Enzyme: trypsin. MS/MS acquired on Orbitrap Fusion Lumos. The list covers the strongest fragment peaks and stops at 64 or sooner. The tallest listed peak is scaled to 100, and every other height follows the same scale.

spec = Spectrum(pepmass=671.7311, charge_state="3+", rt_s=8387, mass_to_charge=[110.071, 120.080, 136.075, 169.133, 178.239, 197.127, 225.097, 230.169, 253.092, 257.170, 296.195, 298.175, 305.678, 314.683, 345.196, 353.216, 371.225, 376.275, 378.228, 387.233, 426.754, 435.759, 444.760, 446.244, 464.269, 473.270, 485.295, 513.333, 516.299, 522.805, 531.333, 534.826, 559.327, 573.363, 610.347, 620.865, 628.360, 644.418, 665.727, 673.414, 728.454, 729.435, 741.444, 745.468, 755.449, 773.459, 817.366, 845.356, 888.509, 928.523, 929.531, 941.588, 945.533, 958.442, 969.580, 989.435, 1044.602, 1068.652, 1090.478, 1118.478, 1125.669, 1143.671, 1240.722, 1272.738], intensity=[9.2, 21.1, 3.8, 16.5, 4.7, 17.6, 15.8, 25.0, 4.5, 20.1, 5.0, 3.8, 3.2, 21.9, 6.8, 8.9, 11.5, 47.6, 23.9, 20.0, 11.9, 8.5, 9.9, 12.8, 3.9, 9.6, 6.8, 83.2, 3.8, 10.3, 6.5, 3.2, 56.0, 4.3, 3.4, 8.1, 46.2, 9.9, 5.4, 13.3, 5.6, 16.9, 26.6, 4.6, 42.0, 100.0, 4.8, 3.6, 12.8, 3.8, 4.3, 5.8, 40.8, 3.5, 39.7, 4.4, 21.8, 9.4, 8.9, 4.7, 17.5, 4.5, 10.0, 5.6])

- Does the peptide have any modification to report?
  Yes. On the peptide: a TMT 6/10/11-plex tag on the N-terminus and a TMT 6/10/11-plex tag on K14.

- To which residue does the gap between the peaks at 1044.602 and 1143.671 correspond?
  The peaks are 99.069 apart, matching valine (V) with residue mass 99.068.

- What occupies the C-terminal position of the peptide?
  Lysine (K).

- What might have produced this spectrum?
  #1 [TMT6plex]-DTLITPVVGFIDHK[TMT6plex] | 0.99

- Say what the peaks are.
  110.071 (Imm-H); 120.080 (Imm-F); 169.133 (internal PV-CO); 197.127 (internal PV); 225.097 (internal DH-CO); 230.169 (whole tag); 253.092 (internal DH); 257.170 (y(2)++); 296.195 (internal PVV); 298.175 (internal TPV); 305.678 (y(3)-H2O++); 314.683 (y(3)++); 345.196 (b(1)); 353.216 (internal PVVG); 371.225 (y(4)++); 376.275 (y(1)); 435.759 (y(5)-H2O++); 444.760 (y(5)++); 446.244 (b(2)); 464.269 (y(6)-H2O++); 473.270 (y(6)++); 513.333 (y(2)); 522.805 (y(7)++); 531.333 (a(3)); 559.327 (b(3)); 610.347 (y(3)-H2O); 620.865 (y(9)++); 628.360 (y(3)); 665.727 (p-H2O+++); 741.444 (y(4)); 745.468 (a(5)); 755.449 (b(5)-H2O); 773.459 (b(5)); 888.509 (y(5)); 941.588 (a(7)); 945.533 (y(6)); 969.580 (b(7)); 1044.602 (y(7)); 1068.652 (b(8)); 1125.669 (b(9)); 1143.671 (y(8)); 1240.722 (y(9)); 1272.738 (b(10))

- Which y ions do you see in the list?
  y1, y2, y3, y4, y5, y6, y7, y8 and y9.

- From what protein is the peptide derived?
  Nudix hydrolase domain-containing protein (NUDT7, A0ABI7WP96), residues 118 to 131.